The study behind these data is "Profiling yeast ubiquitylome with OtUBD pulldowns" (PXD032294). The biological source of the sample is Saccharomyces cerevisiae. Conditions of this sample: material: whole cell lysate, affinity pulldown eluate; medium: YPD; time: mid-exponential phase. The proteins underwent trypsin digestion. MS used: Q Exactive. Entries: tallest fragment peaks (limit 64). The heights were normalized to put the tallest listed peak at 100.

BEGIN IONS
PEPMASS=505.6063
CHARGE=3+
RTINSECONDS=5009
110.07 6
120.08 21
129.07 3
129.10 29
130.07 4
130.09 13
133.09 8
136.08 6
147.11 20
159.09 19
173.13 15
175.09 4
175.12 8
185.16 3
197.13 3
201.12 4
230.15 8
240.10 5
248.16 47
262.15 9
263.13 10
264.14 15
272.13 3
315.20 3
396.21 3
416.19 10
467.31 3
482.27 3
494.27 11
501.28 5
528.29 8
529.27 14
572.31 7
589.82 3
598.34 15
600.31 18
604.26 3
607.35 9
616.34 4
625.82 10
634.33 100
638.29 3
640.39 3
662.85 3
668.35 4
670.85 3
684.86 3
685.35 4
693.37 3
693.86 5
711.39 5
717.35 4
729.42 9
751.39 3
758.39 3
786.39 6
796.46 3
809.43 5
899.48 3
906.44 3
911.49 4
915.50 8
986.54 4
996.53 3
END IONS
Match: RDGSLAWLRPDTK - 0.99
PTMs: none; Calculated mass: 1513.8001 Da; Mass error: -2.0 ppm; Cleavages seen: 9 of 12; From protein: S-adenosylmethionine synthase 1 (SAM1, P10659); Order not fixed by the main ion series: R1-D2, G3-S4, P10-D11
Ions assigned:
m/z 634.33: b11++
m/z 248.16: y2
m/z 129.10: y1-H2O
m/z 147.11: y1
m/z 159.09: imm. W
m/z 600.31: b6
m/z 173.13: SL-CO internal
m/z 529.27: b5
m/z 130.09: y1-NH3
m/z 416.19: b4
m/z 625.82: b11-NH3++
m/z 729.42: y6
m/z 230.15: y2-H2O
m/z 528.29: b9++
m/z 915.50: y7
m/z 572.31: a6
m/z 786.39: b7
m/z 501.28: a5
m/z 616.34: y5
m/z 201.12: SL internal
m/z 986.54: y8
m/z 482.27: LRPD internal
m/z 272.13: b2
m/z 670.85: y12-H2O++
m/z 684.86: b12++
m/z 899.48: b8